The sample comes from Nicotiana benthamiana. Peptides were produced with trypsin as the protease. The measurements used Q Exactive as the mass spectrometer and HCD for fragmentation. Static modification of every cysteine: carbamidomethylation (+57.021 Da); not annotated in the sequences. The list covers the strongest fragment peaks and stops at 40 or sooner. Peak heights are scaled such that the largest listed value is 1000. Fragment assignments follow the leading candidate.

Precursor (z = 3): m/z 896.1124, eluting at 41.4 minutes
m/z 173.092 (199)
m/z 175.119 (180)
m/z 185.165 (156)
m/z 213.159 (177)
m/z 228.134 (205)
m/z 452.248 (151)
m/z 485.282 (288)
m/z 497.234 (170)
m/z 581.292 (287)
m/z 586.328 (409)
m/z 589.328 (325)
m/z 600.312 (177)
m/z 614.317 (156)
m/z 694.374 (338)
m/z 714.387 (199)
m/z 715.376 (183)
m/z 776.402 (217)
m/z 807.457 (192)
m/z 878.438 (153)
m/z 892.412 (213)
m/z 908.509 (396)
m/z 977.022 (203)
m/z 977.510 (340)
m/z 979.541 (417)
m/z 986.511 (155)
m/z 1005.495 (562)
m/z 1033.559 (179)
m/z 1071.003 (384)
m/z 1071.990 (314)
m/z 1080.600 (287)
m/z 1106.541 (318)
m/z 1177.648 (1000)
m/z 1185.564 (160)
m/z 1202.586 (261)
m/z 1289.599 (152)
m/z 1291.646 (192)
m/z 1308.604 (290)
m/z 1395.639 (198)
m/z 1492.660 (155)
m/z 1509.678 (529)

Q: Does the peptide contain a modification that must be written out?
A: No, none to report.

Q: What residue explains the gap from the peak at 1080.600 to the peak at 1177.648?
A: The residue mass of proline (P) is 97.053, which matches the gap of 97.048.

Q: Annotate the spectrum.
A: 581.29 [y5]; 694.37 [y6]; 807.46 [y7]; 908.51 [y8]; 979.54 [y9]; 1080.60 [y10]; 1177.65 [y11]; 589.33 [y11 2+]; 614.32 [b6]; 892.41 [b8]; 1005.50 [b9]; 1106.54 [b10]; 1308.60 [b12]; 1395.64 [b13]; 1509.68 [b14]; 1492.66 [b14-NH3]; 586.33 [a6]; 173.09 [int TA]

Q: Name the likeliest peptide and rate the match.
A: TGDAIRDYLTSDSNPTATILFEGTK 0.98

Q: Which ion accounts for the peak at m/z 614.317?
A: m/z: 614.317 | Ion: b6 | Description: the first 6 residues (TGDAIR), charge 1+

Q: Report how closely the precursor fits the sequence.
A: The mass error is +0.7 ppm, as the calculated m/z is 896.1117.

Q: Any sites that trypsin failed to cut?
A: The enzyme failed to cut after R6, giving a count of 1.

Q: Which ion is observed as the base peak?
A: The signal at m/z 1177.648 is annotated y11: the last 11 residues (PTATILFEGTK), charge 1+.